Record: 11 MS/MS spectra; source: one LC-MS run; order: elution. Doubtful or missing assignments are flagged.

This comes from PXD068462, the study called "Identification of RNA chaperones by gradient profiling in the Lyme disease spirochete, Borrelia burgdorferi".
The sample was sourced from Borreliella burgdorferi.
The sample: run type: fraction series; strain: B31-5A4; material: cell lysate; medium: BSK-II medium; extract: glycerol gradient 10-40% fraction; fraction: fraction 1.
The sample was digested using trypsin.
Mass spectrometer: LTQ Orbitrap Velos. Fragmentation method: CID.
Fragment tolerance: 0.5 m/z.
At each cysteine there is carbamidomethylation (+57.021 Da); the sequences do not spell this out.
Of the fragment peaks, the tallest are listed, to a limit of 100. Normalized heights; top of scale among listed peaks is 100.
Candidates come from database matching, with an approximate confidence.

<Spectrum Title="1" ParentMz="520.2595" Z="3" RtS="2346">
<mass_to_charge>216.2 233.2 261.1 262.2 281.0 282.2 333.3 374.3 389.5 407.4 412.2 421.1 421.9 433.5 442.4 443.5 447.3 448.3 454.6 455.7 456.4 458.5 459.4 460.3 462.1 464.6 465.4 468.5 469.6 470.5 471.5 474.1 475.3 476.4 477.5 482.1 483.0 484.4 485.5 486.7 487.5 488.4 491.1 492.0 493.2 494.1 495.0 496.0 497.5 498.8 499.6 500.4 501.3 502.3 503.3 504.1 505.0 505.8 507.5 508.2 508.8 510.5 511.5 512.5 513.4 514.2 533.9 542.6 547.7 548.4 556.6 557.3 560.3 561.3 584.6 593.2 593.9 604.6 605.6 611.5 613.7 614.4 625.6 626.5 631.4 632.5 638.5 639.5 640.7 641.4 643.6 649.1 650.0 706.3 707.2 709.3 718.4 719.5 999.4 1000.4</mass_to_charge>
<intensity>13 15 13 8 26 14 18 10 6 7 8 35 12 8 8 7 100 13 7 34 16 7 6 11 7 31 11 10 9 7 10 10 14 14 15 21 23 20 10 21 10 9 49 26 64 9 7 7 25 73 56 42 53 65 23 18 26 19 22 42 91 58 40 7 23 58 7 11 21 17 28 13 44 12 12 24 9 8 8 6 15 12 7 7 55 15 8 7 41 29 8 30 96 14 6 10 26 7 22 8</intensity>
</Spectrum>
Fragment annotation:
* 447.3 = y4
* 650.0 = y12 2+
* 514.2 = prec-H2O 3+
* 631.4 = y6
* 560.3 = y5
* 421.1 = b7 2+
* 464.6 = b8 2+
* 718.4 = y7
* 999.4 = b9
* 333.3 = y3
* 632.5 = y6 isotope
* 233.2 = a2
* 448.3 = y4 isotope
* 261.1 = b2
* 561.3 = y5 isotope
* 374.3 = b3
* 1000.4 = b9 isotope
* 719.5 = y7 isotope
ID: M(ox)IINHN(deam)TSAINASR [weak]; M(ox)IIN(deam)HNTSAINASR [weak]

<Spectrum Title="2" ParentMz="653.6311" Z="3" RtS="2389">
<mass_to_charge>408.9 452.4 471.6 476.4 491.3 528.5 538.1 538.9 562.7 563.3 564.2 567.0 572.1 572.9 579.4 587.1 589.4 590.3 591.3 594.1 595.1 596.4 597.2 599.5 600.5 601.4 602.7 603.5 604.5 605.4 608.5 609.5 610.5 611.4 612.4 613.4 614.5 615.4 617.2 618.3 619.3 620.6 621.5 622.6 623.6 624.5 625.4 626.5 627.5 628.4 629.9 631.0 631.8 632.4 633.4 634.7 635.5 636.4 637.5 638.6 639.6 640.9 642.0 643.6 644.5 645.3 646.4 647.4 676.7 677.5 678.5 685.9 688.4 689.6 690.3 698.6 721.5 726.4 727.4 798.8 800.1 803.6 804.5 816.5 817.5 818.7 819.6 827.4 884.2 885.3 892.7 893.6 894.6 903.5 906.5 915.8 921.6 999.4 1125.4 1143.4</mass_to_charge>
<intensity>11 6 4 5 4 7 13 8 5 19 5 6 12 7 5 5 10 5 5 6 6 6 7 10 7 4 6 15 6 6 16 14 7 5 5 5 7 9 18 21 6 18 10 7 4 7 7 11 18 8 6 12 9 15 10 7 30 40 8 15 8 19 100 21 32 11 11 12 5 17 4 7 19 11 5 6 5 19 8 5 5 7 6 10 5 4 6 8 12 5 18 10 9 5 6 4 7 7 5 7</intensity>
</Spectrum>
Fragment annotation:
* 636.4 = y12 2+
* 726.4 = y6
* 563.3 = y5
* 688.4 = b6
* 608.5 = b12-H2O 2+
* 884.2 = y8 or b17-H2O 2+
* 408.9 = b7 2+
* 816.5 = b7
* 589.4 = b5
* 827.4 = y7
* 727.4 = y6 isotope
* 1143.4 = y11
* 999.4 = y9
* 903.5 = b8
* 817.5 = b7 isotope
* 564.2 = y5 isotope
* 476.4 = y4
ID: M(ox)KELAVQSGN(deam)GTYSDADR [strong]

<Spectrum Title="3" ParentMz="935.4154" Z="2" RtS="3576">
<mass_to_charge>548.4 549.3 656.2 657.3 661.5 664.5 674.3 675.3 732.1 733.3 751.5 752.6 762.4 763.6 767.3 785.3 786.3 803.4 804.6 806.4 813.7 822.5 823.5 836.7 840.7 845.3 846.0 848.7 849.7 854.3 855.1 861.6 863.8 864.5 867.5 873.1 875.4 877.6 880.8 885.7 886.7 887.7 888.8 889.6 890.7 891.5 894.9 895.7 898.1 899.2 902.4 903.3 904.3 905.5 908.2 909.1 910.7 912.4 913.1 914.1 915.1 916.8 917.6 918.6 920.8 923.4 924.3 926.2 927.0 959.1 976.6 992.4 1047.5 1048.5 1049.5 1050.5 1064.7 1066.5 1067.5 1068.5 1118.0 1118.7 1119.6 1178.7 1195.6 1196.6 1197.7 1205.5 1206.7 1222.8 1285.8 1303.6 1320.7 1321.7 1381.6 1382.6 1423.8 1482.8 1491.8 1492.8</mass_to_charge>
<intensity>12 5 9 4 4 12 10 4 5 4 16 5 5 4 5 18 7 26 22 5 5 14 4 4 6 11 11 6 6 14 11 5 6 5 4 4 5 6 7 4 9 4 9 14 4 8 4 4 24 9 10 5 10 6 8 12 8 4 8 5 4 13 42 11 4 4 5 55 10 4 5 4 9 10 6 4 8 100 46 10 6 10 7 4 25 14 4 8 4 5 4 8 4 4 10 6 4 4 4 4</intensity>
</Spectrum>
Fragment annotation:
* 926.2 = prec-H2O 2+
* 1067.5 = y11
* 803.4 = b7
* 898.1 = b17 2+
* 785.3 = b7-H2O
* 1068.5 = y11 isotope
* 674.3 = b6
* 1118.7 = b10
* 1047.5 = b9
* 656.2 = b6-H2O
* 1205.5 = b11
* 786.3 = b7-H2O isotope
* 1119.6 = b10 isotope
* 806.4 = y9-NH3
* 1206.7 = b11 isotope
* 675.3 = b6 isotope
* 1492.8 = b14 isotope
* 1491.8 = b14
* 657.3 = b6-H2O isotope
ID: AADETWEPFASGKTSESG [very strong]

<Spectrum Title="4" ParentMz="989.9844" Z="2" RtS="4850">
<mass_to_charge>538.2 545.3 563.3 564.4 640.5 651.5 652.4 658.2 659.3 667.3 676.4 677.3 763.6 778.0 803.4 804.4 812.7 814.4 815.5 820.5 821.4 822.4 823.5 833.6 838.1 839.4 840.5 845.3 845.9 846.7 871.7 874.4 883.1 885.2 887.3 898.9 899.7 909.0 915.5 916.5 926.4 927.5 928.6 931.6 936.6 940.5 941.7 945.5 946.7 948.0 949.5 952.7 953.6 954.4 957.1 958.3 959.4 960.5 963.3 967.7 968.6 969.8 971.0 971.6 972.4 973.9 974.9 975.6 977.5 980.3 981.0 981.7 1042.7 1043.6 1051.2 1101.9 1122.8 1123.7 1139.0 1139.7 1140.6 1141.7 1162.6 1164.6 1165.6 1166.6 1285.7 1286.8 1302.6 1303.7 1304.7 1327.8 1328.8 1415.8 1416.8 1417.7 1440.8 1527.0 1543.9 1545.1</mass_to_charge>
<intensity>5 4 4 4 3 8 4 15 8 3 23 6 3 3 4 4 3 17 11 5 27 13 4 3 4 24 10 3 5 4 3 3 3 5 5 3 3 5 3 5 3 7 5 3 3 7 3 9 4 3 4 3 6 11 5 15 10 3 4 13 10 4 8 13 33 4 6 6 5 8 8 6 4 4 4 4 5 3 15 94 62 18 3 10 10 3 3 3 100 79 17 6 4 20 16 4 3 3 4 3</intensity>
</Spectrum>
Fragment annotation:
* 1302.6 = y10
* 1139.7 = y9
* 1303.7 = y10 isotope
* 1140.6 = y9 isotope
* 821.4 = b7-H2O
* 839.4 = b7
* 676.4 = b6
* 1415.8 = y11
* 814.4 = y6
* 1416.8 = y11 isotope
* 658.2 = b6-H2O
* 815.5 = y6 isotope
* 840.5 = b7 isotope
* 1164.6 = b10
* 980.3 = prec-H2O 2+
* 651.5 = y5
* 927.5 = y7
* 677.3 = b6 isotope
* 538.2 = y4
* 545.3 = b5-H2O
* 652.4 = y5 isotope
* 563.3 = b5
* 936.6 = b8
* 1440.8 = b12
ID: TADFQIYPDIYLNNYK via the M+1 peak [very strong]

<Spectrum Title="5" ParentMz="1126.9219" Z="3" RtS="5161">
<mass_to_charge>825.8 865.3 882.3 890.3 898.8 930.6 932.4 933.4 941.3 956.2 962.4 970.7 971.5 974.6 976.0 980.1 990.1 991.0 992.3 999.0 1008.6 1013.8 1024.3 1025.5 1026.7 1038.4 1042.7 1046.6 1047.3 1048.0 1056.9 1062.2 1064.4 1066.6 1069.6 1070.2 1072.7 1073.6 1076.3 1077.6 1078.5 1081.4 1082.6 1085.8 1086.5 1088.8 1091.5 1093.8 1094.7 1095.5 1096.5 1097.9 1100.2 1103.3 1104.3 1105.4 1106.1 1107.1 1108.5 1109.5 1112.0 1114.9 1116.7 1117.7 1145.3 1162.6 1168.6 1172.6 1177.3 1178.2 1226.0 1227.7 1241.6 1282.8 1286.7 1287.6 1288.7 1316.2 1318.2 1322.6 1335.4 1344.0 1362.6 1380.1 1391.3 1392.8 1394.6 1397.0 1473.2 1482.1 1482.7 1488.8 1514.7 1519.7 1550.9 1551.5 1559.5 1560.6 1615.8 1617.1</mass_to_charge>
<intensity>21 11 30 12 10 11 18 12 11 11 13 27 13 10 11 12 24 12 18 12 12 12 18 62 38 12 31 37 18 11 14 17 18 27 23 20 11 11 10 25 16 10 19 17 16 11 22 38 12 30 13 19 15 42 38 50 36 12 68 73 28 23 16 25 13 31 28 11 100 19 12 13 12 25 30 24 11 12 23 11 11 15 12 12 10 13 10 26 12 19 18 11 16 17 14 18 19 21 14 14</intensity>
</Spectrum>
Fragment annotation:
* 1177.3 = b21 2+
* 1025.5 = y10
* 1046.6 = b19 2+
* 1286.7 = y12
* 1397.0 = b25 2+
* 1282.8 = b23 2+
* 990.1 = b18 2+
* 1287.6 = y12 isotope
* 932.4 = b9 or b17 2+
* 1514.7 = y14
* 1550.9 = b14 or b29-H2O 2+
* 1615.8 = y15 or y30 2+
* 1172.6 = y11
* 1322.6 = b12
ID: FKEAVGQGDKDFDLVITDINM(ox)PNLDGIGVIK via the M+1 peak [strong]

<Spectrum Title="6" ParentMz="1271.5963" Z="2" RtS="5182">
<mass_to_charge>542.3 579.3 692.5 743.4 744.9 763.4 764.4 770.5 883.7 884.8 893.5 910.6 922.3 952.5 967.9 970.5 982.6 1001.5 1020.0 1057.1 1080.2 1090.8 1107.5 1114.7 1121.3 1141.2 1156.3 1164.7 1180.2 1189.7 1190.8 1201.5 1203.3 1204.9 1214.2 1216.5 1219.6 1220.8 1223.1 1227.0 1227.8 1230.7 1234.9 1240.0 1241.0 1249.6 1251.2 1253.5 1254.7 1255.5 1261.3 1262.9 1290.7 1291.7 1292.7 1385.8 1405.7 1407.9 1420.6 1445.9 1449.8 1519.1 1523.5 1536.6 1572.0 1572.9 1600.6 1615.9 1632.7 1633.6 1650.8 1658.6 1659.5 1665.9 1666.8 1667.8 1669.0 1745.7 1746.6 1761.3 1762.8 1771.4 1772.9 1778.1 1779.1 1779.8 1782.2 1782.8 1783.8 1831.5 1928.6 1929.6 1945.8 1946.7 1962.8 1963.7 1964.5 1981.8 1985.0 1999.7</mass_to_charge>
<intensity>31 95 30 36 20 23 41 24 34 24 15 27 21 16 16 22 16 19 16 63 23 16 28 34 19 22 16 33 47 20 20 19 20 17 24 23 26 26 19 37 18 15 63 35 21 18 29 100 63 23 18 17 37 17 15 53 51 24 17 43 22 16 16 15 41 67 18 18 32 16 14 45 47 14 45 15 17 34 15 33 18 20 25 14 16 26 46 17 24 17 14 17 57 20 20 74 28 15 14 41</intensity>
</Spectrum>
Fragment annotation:
* 579.3 = y5
* 1057.1 = y19 2+
* 1405.7 = y13
* 1666.8 = y15
* 1290.7 = y12
* 1114.7 = y20 2+
* 1632.7 = b15-NH3
* 542.3 = b5
* 692.5 = y6
* 763.4 = y7
* 1962.8 = b18
* 1291.7 = y12 isotope
* 1633.6 = b15-NH3 isotope
* 1536.6 = b14
* 1667.8 = y15 isotope
ID: DVVDIAFDNM(ox)DGNNLEALGFVEK via the M+1 peak [moderate]; DVVDIAFDN(deam)M(ox)DGNNLEALGFVEK [very weak]; DVVDIAFDNM(ox)DGN(deam)NLEALGFVEK [very weak]

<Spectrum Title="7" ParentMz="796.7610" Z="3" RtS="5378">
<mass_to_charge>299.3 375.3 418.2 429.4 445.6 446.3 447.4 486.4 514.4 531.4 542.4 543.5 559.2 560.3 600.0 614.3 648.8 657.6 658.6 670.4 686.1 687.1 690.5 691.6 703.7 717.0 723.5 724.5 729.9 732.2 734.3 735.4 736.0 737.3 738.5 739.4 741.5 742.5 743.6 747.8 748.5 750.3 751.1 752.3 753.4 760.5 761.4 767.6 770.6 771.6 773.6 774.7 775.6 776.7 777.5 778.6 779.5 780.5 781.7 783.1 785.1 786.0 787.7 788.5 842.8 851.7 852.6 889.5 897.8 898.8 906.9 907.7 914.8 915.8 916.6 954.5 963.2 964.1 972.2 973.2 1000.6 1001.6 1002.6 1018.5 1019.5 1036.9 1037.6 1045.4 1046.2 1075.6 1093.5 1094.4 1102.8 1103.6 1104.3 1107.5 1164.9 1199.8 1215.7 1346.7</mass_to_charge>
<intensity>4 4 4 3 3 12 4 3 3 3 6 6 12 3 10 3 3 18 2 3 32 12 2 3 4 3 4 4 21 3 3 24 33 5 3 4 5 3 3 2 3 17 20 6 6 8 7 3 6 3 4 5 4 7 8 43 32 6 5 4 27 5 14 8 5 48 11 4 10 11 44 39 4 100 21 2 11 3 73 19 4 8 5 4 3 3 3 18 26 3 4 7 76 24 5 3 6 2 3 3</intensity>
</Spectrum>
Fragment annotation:
* 915.8 = y16 2+
* 1102.8 = y19 2+
* 972.2 = y17 2+
* 851.7 = y15 2+
* 686.1 = y12 2+
* 735.4 = y19 3+
* 1045.4 = y18 2+
* 657.6 = y11 2+
* 750.3 = y13 2+
* 446.3 = b4
* 559.2 = b5
* 600.0 = y10 2+
* 889.5 = b8
* 447.4 = b4 isotope
* 1018.5 = b9
* 560.3 = b5 isotope
* 614.3 = y5
* 1019.5 = b9 isotope
* 1075.6 = b10
* 1107.5 = b20 2+
ID: AINFIQTTEGN(deam)LNEVEKVLVR [weak]; AINFIQTTEGNLN(deam)EVEKVLVR [very weak]

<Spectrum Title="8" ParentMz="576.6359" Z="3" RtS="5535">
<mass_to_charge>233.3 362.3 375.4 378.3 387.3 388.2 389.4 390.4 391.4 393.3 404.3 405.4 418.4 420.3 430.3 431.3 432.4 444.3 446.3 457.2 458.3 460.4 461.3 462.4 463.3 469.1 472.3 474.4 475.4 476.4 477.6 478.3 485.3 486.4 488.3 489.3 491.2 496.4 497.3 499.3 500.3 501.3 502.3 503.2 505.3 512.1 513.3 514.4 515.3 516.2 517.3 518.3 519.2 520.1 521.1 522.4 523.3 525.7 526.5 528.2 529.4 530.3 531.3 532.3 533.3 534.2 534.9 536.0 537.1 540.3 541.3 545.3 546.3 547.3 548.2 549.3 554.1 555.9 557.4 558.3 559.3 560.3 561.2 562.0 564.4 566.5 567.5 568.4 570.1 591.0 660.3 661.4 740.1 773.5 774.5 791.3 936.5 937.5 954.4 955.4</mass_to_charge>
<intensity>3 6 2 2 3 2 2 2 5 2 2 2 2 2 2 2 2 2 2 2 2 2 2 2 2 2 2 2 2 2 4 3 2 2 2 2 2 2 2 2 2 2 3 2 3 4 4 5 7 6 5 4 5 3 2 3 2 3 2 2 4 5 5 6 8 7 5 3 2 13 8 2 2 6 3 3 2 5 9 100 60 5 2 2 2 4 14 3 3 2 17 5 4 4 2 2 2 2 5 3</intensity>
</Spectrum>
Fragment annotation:
* 660.3 = y6
* 547.3 = y5
* 362.3 = b3
* 954.4 = b8
* 661.4 = y6 isotope
* 955.4 = b8 isotope
* 491.2 = b4
* 791.3 = b7
ID: TFLESVNYIIDGVEK via the M+1 peak [strong]

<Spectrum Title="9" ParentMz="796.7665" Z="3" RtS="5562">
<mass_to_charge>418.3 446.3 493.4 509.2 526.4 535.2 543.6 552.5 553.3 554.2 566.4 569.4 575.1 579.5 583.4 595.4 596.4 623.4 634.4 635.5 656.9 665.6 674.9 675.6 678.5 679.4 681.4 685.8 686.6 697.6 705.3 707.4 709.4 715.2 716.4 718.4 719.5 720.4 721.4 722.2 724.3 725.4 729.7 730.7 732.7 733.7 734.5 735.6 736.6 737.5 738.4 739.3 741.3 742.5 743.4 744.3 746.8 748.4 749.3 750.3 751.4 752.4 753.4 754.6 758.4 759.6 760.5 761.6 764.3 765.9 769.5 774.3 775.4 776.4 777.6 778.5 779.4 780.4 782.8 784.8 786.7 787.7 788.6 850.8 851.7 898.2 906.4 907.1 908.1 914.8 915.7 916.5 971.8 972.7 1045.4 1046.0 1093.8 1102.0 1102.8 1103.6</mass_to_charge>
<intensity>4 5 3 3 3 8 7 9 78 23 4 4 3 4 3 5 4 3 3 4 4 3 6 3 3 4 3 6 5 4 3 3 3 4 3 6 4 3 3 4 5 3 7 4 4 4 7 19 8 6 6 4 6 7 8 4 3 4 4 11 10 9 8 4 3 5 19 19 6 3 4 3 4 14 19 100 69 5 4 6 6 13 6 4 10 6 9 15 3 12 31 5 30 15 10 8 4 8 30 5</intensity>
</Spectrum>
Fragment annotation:
* 915.7 = y16 2+
* 971.8 = y8 or y17 2+
* 1102.8 = y19 2+
* 760.5 = a7
* 735.6 = y19 3+
* 750.3 = y13 2+
* 851.7 = y15 2+
* 1045.4 = y18 2+
* 743.4 = y6
* 446.3 = b4
* 744.3 = y6 isotope
ID: AINFIQTTEGNLN(deam)EVEKVLVR [weak]; AINFIQTTEGN(deam)LNEVEKVLVR [very weak]

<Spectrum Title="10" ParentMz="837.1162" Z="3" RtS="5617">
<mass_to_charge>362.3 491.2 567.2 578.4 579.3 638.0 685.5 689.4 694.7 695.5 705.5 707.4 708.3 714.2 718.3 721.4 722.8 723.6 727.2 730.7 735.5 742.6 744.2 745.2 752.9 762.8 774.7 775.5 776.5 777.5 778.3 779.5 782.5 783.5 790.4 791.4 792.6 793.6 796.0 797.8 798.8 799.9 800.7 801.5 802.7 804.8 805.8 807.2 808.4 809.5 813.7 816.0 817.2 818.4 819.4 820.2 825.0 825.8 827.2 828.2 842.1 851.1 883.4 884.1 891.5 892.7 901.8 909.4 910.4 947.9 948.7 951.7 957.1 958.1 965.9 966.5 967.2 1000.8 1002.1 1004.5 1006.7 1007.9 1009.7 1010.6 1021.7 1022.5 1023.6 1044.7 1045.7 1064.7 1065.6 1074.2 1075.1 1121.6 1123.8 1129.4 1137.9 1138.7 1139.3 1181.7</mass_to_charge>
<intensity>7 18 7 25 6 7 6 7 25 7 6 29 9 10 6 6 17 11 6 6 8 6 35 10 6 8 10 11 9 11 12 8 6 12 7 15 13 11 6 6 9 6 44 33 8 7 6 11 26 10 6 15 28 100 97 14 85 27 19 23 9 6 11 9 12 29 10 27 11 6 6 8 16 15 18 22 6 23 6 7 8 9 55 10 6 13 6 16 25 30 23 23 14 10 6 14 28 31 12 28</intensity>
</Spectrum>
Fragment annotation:
* 818.4 = b7
* 1009.7 = b18 2+
* 800.7 = b14 2+
* 744.2 = b13 2+
* 1064.7 = b9
* 892.7 = b16-H2O 2+
* 707.4 = y6
* 1181.7 = b21 2+ or y21-H2O 2+
* 909.4 = y8
* 808.4 = y7
* 578.4 = y5
* 694.7 = b12 2+
* 1074.2 = b19 2+
* 1065.6 = b9 isotope
* 1000.8 = b18-H2O 2+
* 491.2 = y4
* 791.4 = y7-NH3 or b14-H2O 2+
* 1022.5 = y9
* 910.4 = y8 isotope
* 1121.6 = y10
* 901.8 = b16 2+
* 809.5 = y7 isotope
* 708.3 = y6 isotope
* 842.1 = b15-H2O 2+
* 689.4 = y6-H2O
* 362.3 = y3
* 638.0 = b11 2+
* 579.3 = y5 isotope
* 851.1 = b15 2+
* 1023.6 = y9 isotope
ID: QIREFGSFVPILVLTTESEQSK via the M+1 peak [very strong]

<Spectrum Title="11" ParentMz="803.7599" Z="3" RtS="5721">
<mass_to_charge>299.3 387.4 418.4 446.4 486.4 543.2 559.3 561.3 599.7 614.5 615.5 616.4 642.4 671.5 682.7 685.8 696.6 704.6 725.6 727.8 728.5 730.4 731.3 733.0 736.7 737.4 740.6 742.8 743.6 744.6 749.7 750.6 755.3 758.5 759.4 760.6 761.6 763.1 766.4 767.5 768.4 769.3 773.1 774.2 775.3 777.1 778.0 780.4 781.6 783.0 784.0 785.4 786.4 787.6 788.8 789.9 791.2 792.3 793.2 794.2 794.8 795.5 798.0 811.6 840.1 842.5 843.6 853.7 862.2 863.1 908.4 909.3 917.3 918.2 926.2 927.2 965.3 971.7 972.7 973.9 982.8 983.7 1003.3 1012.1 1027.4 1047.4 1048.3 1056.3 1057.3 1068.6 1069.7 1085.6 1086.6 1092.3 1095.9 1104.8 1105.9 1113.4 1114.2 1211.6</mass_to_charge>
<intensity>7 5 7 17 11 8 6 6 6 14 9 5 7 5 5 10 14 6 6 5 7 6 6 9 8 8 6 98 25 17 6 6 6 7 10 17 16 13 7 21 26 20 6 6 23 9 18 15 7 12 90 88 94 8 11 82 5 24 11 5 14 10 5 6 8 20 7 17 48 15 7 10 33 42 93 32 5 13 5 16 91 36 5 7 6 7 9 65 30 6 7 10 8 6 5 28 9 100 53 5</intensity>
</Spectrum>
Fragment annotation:
* 1113.4 = y19 2+
* 742.8 = y19 3+
* 926.2 = y16 2+
* 982.8 = y17 2+
* 1056.3 = y18 2+
* 862.2 = y15 2+
* 842.5 = y7
* 446.4 = b4
* 780.4 = y20 3+
* 614.5 = y5
* 971.7 = y8
* 486.4 = y4
* 1085.6 = y9
* 685.8 = y12 2+
* 1086.6 = y9 isotope
* 299.3 = b3
* 843.6 = y7 isotope
* 1012.1 = b18 2+
* 811.6 = y14 2+
* 559.3 = b5
* 387.4 = y3
* 972.7 = y8 isotope
* 1211.6 = b11
ID: AINFIQTTEGNLNEVEKVLVR with a sodium ion in place of a proton (+21.982 Da) (unlocalised) [strong]